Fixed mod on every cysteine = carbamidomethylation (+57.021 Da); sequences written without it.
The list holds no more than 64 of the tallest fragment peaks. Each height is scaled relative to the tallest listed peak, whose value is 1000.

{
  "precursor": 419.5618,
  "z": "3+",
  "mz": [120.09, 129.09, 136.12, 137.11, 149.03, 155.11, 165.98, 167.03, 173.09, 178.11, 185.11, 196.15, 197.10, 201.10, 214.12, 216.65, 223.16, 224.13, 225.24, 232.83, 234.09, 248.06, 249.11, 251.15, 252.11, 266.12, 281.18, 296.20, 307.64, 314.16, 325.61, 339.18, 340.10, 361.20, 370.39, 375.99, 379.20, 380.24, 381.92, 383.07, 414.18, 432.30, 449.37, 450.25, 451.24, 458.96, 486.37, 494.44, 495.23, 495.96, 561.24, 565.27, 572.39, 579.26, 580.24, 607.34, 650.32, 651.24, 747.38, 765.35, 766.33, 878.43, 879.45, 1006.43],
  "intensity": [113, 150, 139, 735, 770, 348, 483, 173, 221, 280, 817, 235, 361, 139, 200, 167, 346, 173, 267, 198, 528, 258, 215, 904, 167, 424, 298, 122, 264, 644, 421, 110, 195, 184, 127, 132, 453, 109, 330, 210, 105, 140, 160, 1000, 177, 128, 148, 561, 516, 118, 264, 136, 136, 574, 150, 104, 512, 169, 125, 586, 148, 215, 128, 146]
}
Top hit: LHQLDAEK[+8.0142]ER[+10.0083] (prob. 99%)
PTMs: a heavy SILAC label on K8 and a heavy SILAC label on R10
Theoretical neutral mass: 1255.6640 Da
Error: -0.3 ppm
Bonds covered: 9 of 9
Species: Homo sapiens
Precursor neutral mass: 1255.664 Da
Order taken from the database: none
Explained peaks: {"y1+": 185.11, "y2+": 314.16, "y3+": 450.25, "y4+": 579.26, "y5+": 650.32, "y5++": 325.61, "y6+": 765.35, "y7+": 878.43, "y8+": 1006.43, "y9++": 572.39, "y9+++": 381.92, "b2+": 251.15, "b3+": 379.20, "b5+": 607.34, "y4-H2O+": 561.24, "y6-H2O+": 747.38, "b3-H2O+": 361.20, "a2+": 223.16, "b3+ iso1": 380.24, "y3+ iso1": 451.24, "y4+ iso1": 580.24, "y5+ iso1": 651.24, "y6+ iso1": 766.33, "y7+ iso1": 879.45}

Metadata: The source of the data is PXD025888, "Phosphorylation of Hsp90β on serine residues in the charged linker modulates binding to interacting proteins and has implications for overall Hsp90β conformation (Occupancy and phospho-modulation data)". Sample origin: Homo sapiens. Tandem mass spectra were obtained on Orbitrap Fusion. Fragment tolerance: 0.5 m/z.